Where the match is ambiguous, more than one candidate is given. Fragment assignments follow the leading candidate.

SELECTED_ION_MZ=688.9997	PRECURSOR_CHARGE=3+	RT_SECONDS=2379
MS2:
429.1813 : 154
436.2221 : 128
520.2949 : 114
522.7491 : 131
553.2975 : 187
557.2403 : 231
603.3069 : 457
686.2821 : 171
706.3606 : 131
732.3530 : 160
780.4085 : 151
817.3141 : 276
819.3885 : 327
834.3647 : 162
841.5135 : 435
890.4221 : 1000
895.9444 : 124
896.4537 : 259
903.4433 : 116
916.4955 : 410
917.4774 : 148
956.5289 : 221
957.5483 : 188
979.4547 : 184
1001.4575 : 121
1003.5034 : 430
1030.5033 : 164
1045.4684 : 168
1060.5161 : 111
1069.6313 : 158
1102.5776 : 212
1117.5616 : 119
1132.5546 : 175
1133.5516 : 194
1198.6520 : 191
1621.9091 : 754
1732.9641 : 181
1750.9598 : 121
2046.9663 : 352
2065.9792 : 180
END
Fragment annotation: b4-NH3 (429.18), b9-H2O(2+) (522.75), b5-H2O (557.24), y5 (603.31), b6-H2O (686.28), y6 (732.35), b7-H2O (817.31), y7 (819.39), y8 (890.42), y9 (1003.50), b9-NH3 (1045.47), y10 (1102.58)
Best match: QM[Oxidation]LGEEMKVIASELGEER
P(correct): 90%
Other contenders: none found
Modified residues: oxidation on M2
Formula: C85H145N23O32S2
Mass error: -4.6 ppm
Backbone bonds with an ion: 6 of 17
Neutral mass: 2063.977 Da

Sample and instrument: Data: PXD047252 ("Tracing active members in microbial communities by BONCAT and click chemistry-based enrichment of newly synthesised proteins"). The study covers Saccharomyces cerevisiae and Escherichia coli str. K-12 substr. W3110. The sample: extract: newly synthesised protein eluate (amino acid-blocked streptavidin beads). The sample was digested using trypsin. Measured on Bruker Daltonics timsTOF series.